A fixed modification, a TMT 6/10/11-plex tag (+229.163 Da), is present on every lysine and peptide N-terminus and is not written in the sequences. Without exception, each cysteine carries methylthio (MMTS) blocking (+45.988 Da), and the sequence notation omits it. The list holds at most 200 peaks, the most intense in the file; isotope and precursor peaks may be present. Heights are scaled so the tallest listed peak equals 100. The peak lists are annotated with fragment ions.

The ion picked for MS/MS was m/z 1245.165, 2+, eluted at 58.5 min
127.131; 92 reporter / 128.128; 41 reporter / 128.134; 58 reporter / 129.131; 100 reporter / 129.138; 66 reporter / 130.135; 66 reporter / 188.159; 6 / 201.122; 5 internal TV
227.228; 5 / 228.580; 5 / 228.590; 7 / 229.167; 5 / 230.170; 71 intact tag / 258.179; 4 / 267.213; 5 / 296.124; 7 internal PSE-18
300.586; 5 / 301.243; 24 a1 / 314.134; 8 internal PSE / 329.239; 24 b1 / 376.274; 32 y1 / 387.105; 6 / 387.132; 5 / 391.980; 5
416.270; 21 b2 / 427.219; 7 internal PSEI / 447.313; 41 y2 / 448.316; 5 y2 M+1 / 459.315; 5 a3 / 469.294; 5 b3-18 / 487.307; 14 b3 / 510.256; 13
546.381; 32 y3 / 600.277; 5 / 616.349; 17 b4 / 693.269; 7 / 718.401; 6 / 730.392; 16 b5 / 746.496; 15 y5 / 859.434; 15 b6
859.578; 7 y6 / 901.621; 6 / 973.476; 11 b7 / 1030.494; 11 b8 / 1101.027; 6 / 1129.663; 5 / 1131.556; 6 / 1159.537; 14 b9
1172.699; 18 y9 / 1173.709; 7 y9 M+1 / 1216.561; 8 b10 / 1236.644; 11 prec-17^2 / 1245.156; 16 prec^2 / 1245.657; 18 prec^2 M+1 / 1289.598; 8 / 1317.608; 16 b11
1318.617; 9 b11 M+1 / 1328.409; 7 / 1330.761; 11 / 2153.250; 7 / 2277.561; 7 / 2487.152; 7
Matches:
- VSAENENGEGTPSEITVVAK: 99%
PTMs: only the fixed ones
Monoisotopic mass: 2488.3063 Da
Bond coverage: 16 of 19
Protein match: Titin (Q28733)
Species: Oryctolagus cuniculus
Neutral mass: 2488.315 Da

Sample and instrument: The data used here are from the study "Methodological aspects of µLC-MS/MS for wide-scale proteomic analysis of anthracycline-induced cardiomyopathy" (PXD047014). Sample source (organism): Oryctolagus cuniculus. Conditions of this sample: strain: New Zealand White; material: left ventricular myocardium; tmt channels: daunorubicin-treated and saline control, 3 animals each. Protease for the digest: trypsin. The fragmentation method was HCD, and the measurements were made on Q Exactive.